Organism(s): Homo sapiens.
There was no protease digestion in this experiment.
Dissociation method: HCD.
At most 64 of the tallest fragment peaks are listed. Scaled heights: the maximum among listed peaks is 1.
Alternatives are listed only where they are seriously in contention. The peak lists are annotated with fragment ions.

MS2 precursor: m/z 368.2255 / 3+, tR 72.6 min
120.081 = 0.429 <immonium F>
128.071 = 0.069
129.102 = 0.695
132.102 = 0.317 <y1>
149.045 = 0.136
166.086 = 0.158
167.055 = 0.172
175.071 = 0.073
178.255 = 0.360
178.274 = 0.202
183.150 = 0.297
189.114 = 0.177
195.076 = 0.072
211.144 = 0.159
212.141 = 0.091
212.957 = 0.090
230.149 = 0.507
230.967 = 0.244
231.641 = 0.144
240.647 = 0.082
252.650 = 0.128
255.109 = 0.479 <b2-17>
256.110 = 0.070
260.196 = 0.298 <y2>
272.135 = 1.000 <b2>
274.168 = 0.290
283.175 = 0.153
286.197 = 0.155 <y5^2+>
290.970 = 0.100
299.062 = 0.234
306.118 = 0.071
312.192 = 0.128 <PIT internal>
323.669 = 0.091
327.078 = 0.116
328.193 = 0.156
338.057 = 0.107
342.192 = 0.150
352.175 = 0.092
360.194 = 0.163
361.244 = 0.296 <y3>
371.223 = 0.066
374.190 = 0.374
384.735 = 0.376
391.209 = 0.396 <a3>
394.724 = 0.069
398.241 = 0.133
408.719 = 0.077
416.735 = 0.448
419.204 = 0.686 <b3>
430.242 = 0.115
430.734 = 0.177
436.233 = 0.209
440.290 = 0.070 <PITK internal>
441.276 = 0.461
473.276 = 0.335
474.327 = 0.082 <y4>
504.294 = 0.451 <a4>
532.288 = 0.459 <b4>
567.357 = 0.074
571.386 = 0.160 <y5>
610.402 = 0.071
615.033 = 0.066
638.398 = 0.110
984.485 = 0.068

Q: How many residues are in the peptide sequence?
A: It contains 9 residues.

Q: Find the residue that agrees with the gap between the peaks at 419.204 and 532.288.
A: The spacing of 113.084 matches leucine or isoleucine (L/I), whose residue mass is 113.084.

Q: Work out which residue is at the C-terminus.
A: The residue is leucine or isoleucine (L/I).

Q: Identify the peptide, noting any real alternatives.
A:
1. DRFIPITKL (99%)